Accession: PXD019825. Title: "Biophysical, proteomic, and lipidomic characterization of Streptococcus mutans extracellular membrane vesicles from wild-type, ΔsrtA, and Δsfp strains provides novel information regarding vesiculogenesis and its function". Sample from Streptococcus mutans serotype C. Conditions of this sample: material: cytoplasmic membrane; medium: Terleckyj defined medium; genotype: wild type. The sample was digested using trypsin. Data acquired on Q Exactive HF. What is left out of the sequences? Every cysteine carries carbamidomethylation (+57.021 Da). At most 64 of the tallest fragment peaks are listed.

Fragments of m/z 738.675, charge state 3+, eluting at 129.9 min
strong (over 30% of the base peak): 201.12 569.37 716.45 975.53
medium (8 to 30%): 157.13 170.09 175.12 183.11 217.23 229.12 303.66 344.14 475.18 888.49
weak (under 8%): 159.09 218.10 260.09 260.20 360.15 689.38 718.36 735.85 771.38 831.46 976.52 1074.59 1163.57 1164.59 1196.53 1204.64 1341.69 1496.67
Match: NMPFDDLSMGMSGDFPIAIR (0.90)
Modifications: none
Explained intensity: 43%
Backbone bonds with an ion: 7 of 19
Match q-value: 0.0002
Source protein: Pyridoxal phosphate homeostasis protein (IGS65_005175, A0AAX1K0M3)
Residues: 190-209
Neutral mass: 2213.003 Da
Ions assigned: y5+ 569.37, y9+ 975.53, y6+ 716.45, y8+ 888.49, int(DDL) 344.14, int(PFDD) 475.18, y1+ 175.12, int(SGD) 260.09, int(PFD) 360.15, a2+ 218.10, y11+ 1163.57, y7+ 831.46